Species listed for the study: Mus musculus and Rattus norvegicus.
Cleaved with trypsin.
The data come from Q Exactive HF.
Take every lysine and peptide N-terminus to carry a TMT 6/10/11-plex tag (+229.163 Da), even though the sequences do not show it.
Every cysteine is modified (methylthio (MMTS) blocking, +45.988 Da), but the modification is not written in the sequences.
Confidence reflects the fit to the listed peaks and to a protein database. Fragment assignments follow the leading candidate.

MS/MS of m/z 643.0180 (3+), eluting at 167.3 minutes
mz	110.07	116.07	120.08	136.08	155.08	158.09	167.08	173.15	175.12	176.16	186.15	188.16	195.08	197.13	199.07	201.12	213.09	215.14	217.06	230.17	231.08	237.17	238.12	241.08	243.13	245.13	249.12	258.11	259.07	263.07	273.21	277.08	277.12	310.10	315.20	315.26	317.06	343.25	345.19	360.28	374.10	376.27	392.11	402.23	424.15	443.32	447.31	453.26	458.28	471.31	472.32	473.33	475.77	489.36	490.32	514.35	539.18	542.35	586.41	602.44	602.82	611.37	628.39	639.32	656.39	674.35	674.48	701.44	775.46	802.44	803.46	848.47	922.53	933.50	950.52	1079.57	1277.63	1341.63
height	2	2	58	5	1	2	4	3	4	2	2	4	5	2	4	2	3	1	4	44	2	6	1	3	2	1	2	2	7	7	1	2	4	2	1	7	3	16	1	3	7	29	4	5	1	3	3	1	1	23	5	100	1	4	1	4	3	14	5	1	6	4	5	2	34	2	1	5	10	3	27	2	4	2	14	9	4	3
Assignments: 120.08 (imm(F)); 230.17 (whole tag); 237.17 (y2^2); 249.12 (internal-FE-CO); 259.07 (internal-EM[+15.9949]-H2O); 263.07 (internal-M[+15.9949]D); 277.08 (internal-EM[+15.9949]); 277.12 (internal-FE); 315.26 (a1); 343.25 (b1); 374.10 (internal-EM[+15.9949]D-H2O); 376.27 (y1); 392.11 (internal-EM[+15.9949]D); 424.15 (internal-FEM[+15.9949]); 443.32 (a2); 471.31 (b2); 473.33 (y2); 514.35 (a3); 539.18 (internal-FEM[+15.9949]D); 542.35 (b3); 586.41 (y3); 628.39 (a4); 656.39 (b4); 701.44 (y4); 775.46 (a5); 803.46 (b5); 848.47 (y5); 922.53 (a6); 933.50 (b6-NH3); 950.52 (b6); 1079.57 (b7); 1277.63 (b9-CH4SO); 1341.63 (b9)
Top candidate: LQANFFEM[+15.9949]DIPK (0.99)
Modifications: oxidation on M8 | Chemical formula: C83[13C]8H141N17[15N]2O24S | Precursor mass error: -0.3 ppm | Intensity explained: 80% | Bonds covered: 11 of 11 | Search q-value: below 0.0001 | Order not shown by the fragments: none